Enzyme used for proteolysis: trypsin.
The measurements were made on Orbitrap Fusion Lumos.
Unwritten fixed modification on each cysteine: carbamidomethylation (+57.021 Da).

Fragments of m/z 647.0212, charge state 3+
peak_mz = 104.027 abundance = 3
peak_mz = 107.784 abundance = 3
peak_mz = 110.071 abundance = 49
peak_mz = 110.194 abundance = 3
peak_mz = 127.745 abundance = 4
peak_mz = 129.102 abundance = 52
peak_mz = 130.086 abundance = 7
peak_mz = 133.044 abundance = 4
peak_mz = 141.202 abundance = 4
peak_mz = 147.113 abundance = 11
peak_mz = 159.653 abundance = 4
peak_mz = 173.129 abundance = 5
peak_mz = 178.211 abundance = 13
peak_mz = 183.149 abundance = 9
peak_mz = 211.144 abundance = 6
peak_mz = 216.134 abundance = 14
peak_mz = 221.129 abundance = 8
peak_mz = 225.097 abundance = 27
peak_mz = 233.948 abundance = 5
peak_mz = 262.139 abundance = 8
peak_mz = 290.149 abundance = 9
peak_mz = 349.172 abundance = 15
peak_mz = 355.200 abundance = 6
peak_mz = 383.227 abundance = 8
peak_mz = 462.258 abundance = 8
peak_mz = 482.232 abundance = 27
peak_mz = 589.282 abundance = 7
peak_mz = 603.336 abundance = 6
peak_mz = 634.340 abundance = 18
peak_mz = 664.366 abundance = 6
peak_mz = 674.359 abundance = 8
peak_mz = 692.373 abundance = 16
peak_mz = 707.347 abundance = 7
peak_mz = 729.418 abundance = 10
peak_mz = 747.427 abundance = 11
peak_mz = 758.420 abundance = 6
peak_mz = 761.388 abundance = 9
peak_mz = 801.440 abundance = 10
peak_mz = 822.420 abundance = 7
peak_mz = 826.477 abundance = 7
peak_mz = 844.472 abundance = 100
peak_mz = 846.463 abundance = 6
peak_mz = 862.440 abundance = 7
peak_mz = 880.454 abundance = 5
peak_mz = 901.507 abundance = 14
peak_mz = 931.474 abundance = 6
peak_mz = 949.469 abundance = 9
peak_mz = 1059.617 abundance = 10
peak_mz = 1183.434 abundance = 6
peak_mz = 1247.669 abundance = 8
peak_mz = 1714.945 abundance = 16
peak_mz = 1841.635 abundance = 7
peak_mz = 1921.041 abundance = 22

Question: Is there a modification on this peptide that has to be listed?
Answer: No, nothing to report.

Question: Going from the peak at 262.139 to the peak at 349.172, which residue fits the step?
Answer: With a residue mass of 87.032, serine (S) matches the gap of 87.033.

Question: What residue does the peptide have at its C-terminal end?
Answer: Lysine [K].

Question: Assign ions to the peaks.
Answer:
147.113 → y1 +K
262.139 → y2 +D
349.172 → y3 +S
462.258 → y4 +L
634.340 → y6 +TA
747.427 → y7 +L
844.472 → y8 +P
1059.617 → y10 +SK
1247.669 → y12 +ST
729.418 → y14++ +PI
801.440 → y16++ +SG
1714.945 → y17 +I
901.507 → y18++ +S
225.097 → b2 +HS
482.232 → b5 +ISG
290.149 → b6++ +P
692.373 → b7 +I
880.454 → b9 +ST
129.102 → y1-H2O
130.086 → y1-NH3
826.477 → y8-H2O
674.359 → b7-H2O
761.388 → b8-H2O
862.440 → b9-H2O
949.469 → b10-H2O
183.149 → int. PI-CO
211.144 → int. PI
216.134 → int. SK
355.200 → int. ISGP
383.227 → int. PLTA
110.071 → imm. H

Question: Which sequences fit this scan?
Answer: {"HSISGPISTSKPLTALSDK": "99%"}

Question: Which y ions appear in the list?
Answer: y1, y2, y3, y4, y6, y7, y8, y10, y12, y14, y16, y17 and y18.

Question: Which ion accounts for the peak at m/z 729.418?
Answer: Ion: y14++. m/z: 729.418. Corresponds to the last 14 residues (PISTSKPLTALSDK), charge 2+.

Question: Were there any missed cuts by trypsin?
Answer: Zero.

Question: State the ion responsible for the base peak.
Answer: Peak at m/z 844.472, assigned y8: the last 8 residues (PLTALSDK), charge 1+.